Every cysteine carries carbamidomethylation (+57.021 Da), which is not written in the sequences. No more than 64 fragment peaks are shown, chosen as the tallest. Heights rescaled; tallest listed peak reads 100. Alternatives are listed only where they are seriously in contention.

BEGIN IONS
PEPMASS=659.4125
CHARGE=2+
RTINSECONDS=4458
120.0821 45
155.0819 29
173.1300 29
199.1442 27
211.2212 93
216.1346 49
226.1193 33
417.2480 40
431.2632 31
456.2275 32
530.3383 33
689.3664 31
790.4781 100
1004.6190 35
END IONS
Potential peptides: {"ISLTIFLINGVK": "fairly high"}
Chemical formula: C63H108N14O16 | Bond coverage: 4 of 11 | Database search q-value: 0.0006 | Protein match: RNA-binding protein Hfq (hfq, P0C107) | Organism: Brucella abortus | Order not shown by the fragments: I1-L3, T4-I5, F6-L7, N9-K12
Interpreted peaks:
mz,ion
120.0821,imm(F)
173.1300,a2
417.2480,y4
530.3383,y5
790.4781,y7
1004.6190,y9

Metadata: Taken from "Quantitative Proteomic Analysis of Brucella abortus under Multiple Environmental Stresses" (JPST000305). Source species: Brucella abortus. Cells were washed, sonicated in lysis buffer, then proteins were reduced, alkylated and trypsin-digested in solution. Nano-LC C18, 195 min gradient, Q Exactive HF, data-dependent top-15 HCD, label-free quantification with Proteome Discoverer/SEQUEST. Digestion protease: trypsin.